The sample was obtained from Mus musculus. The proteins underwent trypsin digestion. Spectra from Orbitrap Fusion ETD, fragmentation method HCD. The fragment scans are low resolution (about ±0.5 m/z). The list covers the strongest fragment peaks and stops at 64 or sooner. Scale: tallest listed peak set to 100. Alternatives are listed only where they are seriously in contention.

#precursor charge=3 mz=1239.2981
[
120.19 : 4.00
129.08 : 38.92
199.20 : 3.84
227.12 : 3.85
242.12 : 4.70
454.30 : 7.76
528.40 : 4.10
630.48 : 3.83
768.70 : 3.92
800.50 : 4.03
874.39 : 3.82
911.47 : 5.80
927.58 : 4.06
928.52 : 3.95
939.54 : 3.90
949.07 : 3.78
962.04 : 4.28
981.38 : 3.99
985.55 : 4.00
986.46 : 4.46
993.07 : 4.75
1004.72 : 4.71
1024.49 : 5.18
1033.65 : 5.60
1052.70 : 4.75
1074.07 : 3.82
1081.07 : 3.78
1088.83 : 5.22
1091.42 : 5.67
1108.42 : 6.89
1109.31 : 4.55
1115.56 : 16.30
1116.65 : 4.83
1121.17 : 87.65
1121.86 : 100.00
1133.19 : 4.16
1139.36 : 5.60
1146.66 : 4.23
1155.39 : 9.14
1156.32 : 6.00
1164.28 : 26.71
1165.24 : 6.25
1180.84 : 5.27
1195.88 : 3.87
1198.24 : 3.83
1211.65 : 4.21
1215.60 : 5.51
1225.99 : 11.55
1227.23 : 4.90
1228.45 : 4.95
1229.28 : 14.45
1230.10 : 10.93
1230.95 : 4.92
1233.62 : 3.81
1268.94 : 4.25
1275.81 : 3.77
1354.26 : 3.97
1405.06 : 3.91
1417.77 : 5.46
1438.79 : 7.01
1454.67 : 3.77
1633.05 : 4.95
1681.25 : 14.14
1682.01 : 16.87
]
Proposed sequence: LLKPPGSDVLC[Carbamidomethyl]ILGAGVQ[Deamidated]AYSHYEIFTEQFSFK (80%); other (20%)
Measured neutral mass: 3714.872 Da
Marked peaks:
- 1121.17: y30+++
- 129.08: y1-H2O
- 1164.28: y31+++
- 1115.56: y30-H2O+++
- 1681.25: y30++
- 1155.39: y20++
- 1438.79: y11
- 1033.65: y8
- 1180.84: b11
- 1633.05: y29++
- 1268.94: y22++
- 1146.66: y9
- 528.40: y4
- 120.19: immonium F
- 199.20: a2
- 1233.62: precursor-H2O+++
- 949.07: y15++